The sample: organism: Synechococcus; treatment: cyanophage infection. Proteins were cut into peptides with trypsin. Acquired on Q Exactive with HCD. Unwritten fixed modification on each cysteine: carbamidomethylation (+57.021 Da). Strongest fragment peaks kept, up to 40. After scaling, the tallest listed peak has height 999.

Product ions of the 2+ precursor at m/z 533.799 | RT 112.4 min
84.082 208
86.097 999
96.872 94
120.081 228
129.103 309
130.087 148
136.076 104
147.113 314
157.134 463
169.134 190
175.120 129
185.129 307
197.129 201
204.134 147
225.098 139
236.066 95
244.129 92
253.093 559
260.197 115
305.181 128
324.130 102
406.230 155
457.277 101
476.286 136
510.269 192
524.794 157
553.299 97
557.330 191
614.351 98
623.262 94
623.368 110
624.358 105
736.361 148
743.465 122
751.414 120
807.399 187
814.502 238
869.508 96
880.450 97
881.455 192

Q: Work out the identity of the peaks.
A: 84.082 [immonium K-NH3], 86.097 [immonium L/I], 129.103 [y(1)-H2O], 130.087 [y(1)-NH3], 147.113 [y(1)], 157.134 [internal-AL-CO], 185.129 [internal-AL], 225.098 [a(2)], 253.093 [b(2)], 260.197 [y(2)], 324.130 [b(3)], 476.286 [y(9) 2+], 524.794 [precursor-H2O 2+], 736.361 [b(7)], 743.465 [y(7)], 807.399 [b(8)], 814.502 [y(8)]

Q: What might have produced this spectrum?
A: DHADALLAIK
Estimated confidence: high

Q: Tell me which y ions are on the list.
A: y1, y2, y7, y8 and y9.